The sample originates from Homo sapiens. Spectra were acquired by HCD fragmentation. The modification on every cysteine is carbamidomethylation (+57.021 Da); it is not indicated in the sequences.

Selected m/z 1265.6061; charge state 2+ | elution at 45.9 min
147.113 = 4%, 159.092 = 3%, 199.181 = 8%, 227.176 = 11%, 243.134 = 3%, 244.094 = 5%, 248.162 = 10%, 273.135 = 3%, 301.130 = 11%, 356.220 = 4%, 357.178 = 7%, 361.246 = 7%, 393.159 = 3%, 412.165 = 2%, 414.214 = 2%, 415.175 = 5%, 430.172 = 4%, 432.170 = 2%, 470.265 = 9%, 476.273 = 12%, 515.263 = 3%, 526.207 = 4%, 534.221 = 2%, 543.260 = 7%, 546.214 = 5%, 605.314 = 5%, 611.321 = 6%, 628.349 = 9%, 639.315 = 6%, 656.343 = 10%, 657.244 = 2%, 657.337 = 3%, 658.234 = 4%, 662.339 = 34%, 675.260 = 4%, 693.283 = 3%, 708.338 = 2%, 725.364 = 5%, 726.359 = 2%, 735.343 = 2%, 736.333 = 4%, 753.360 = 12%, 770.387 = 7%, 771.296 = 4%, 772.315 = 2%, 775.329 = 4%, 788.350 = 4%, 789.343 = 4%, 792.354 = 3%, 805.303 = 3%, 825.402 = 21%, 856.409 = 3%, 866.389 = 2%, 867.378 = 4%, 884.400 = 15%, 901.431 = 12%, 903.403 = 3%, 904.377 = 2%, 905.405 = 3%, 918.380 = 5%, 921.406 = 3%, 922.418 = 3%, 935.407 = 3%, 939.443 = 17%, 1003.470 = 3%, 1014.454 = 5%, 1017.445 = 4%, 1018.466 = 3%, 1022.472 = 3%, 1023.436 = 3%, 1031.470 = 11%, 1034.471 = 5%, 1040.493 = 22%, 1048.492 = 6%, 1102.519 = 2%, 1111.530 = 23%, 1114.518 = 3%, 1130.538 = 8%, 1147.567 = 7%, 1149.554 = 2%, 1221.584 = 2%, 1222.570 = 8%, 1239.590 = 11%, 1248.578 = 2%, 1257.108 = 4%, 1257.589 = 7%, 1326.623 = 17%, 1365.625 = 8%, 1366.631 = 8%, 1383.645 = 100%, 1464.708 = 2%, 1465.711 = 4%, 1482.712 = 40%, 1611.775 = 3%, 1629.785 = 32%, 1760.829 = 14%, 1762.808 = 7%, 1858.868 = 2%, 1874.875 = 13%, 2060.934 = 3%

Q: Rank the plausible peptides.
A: ILENWNMFVGSQATNYGEDLTK [99%]

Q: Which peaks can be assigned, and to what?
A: y(1) = 147.113; imm W = 159.092; a(2) = 199.181; b(2) = 227.176; internal LE = 243.134; internal EN = 244.094; y(2) = 248.162; internal NW-CO = 273.135; internal NW = 301.130; b(3) = 356.220; internal LEN = 357.178; y(3) = 361.246; internal NMF = 393.159; internal ENW-H2O = 412.165; internal NWN = 415.175; internal ENW = 430.172; internal WNM = 432.170; b(4) = 470.265; y(4) = 476.273; internal LENW = 543.260; internal NWNM = 546.214; y(5) = 605.314; a(5) = 628.349; b(5)-NH3 = 639.315; b(5) = 656.343; y(6) = 662.339; b(6)-NH3 = 753.360; b(6) = 770.387; y(7) = 825.402; b(7)-NH3 = 884.400; b(7) = 901.431; y(8)-NH3 = 922.418; y(8) = 939.443; b(8)-NH3 = 1031.470; y(9) = 1040.493; b(8) = 1048.492; y(10) = 1111.530; b(9)-NH3 = 1130.538; b(9) = 1147.567; y(11)-H2O = 1221.584; y(11)-NH3 = 1222.570; y(11) = 1239.590; y(12) = 1326.623; y(13)-H2O = 1365.625; y(13)-H2O isotope = 1366.631; y(13) = 1383.645; y(14)-H2O = 1464.708; y(14) = 1482.712; y(15)-H2O = 1611.775; y(15) = 1629.785; y(16) = 1760.829; y(17) = 1874.875; y(18) = 2060.934

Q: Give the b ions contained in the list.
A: b2, b3, b4, b5, b6, b7, b8 and b9.

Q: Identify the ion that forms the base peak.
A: For m/z 1383.645, the assignment is y(13): the last 13 residues (GSQATNYGEDLTK), charge 1+.